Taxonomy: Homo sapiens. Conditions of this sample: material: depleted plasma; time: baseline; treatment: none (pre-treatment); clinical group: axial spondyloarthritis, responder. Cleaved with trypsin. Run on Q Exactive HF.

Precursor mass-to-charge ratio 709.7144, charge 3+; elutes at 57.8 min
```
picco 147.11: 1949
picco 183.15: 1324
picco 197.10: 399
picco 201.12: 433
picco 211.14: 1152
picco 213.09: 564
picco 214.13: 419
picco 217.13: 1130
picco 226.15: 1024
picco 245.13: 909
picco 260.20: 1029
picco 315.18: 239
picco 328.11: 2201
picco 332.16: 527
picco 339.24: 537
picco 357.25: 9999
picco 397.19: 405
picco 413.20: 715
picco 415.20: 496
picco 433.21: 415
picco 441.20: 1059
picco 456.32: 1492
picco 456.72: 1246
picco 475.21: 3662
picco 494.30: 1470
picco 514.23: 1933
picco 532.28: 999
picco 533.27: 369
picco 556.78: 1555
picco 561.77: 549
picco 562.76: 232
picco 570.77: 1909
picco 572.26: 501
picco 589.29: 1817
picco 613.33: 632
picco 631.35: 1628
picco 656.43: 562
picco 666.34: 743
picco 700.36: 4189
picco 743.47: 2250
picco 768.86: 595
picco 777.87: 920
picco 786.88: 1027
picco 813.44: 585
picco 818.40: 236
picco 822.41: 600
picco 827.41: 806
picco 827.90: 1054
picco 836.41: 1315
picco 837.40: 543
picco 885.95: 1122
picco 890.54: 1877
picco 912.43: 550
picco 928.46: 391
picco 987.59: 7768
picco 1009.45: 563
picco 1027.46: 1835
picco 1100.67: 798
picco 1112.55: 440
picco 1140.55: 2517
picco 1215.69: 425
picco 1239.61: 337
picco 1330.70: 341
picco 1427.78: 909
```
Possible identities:
  GRTC(+57.02)PKPDDLPFSTVVPLK, 99%
Molecular formula: C95H155N25O28S | Matched intensity: 88% | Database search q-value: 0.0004 | Protein: Beta-2-glycoprotein 1 (APOH, P02749) | Protein's organism: Homo sapiens | Measured neutral mass: 2126.121 Da
Labelled peaks:
147.11 → y1
260.20 → y2
357.25 → y3
456.32 → y4
656.43 → y6
743.47 → y7
890.54 → y8
987.59 → y9
494.30 → y9^2
1100.67 → y10
1215.69 → y11
1427.78 → y13
214.13 → b2
315.18 → b3
475.21 → b4
572.26 → b5
700.36 → b6
912.43 → b8
456.72 → b8^2
1027.46 → b9
514.23 → b9^2
1140.55 → b10
570.77 → b10^2
786.88 → b14^2
836.41 → b15^2
885.95 → b16^2
339.24 → y3-H2O
197.10 → b2-NH3
1009.45 → b9-H2O
561.77 → b10-H2O^2
777.87 → b14-H2O^2
827.41 → b15-H2O^2
827.90 → b15-NH3^2
1112.55 → a10
183.15 → int(LP-CO)
201.12 → int(TV)
211.14 → int(LP)
213.09 → int(PD)
217.13 → int(PF-CO)
226.15 → int(PK)
245.13 → int(PF)
328.11 → int(PDD)
332.16 → int(PFS)
433.21 → int(PFST)
441.20 → int(PDDL)
532.28 → int(PFSTV)
631.35 → int(PFSTVV)
666.34 → int(PKPDDL)